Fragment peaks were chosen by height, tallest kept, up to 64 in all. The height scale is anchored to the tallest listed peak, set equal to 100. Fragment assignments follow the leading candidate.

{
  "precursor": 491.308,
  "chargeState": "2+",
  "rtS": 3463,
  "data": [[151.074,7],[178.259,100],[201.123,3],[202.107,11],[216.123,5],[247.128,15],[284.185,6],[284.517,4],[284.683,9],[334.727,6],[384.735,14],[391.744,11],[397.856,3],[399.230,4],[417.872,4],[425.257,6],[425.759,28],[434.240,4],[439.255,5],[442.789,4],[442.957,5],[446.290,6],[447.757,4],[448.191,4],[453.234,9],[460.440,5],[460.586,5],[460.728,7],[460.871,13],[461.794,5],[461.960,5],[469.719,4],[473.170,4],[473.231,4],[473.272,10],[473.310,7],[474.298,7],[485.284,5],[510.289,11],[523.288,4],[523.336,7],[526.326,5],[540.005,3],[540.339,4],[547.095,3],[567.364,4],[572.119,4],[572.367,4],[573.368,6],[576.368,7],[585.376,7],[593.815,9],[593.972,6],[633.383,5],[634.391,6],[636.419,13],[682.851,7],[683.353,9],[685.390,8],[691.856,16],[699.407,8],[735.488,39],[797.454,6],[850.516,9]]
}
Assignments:
  247.13 y2
  523.34 b5
  636.42 b6
  735.49 b7
  850.52 b8
  425.76 b8++
  540.34 y5-H2O
  384.74 y7-NH3++
Candidate peptides:
1. VPRAVLVDL (98%)
Formula: C45H80N12O12
Backbone bonds with an ion: 4 of 8
Residues whose order the peaks leave open: V1-V5

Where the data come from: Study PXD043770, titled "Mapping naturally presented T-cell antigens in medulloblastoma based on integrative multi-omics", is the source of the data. This one is from Homo sapiens. Experimental condition: material: brain tumor tissue; clinical group: medulloblastoma; extract: HLA class I immunoprecipitation (W6/32). These peptides were analyzed without prior protease digestion. Instrument: Orbitrap Fusion Lumos; fragmentation: CID.